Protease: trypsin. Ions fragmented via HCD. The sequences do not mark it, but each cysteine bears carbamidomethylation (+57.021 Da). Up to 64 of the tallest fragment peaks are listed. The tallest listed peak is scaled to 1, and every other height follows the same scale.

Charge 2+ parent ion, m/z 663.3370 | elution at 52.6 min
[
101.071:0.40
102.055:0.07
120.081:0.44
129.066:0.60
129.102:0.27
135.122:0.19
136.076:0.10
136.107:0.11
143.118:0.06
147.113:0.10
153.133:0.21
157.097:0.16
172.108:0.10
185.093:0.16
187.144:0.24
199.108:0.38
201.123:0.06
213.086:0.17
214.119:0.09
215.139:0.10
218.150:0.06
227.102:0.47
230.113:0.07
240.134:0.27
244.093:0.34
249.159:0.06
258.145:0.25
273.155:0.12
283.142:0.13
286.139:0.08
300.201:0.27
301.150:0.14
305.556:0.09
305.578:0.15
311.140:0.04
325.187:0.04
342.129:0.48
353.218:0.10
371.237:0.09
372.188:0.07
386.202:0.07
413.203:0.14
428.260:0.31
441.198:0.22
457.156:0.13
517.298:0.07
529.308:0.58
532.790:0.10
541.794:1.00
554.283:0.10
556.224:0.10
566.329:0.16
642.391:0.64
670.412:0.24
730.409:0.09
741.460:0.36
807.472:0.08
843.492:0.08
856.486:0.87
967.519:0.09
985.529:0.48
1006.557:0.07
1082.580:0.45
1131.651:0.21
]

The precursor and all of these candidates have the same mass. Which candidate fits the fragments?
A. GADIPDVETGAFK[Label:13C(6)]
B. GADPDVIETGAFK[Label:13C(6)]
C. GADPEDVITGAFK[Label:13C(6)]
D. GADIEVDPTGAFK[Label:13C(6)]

Candidate C. Matched b and y ion counts: 9 for A, 10 for B, 13 for C and 9 for D.

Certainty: 0.99
Peak identities: a2 at 101.071; immonium E at 102.055; immonium F at 120.081; b2 at 129.066; y1-H2O at 135.122; y1-NH3 at 136.107; y1 at 153.133; DP-CO internal at 185.093; IT-CO internal at 187.144; PE-CO internal at 199.108; DP internal at 213.086; IT internal at 215.139; PE internal at 227.102; TGA internal at 230.113; b3 at 244.093; y2 at 300.201; DPE internal at 342.129; y3 at 371.237; y4 at 428.260; PEDV internal at 441.198; DPED internal at 457.156; y5 at 529.308; y10-H2O^2 at 532.790; y10^2 at 541.794; PEDVI internal at 554.283; y6 at 642.391; y7 at 741.460; y8 at 856.486; y9-H2O at 967.519; y9 at 985.529; y10 at 1082.580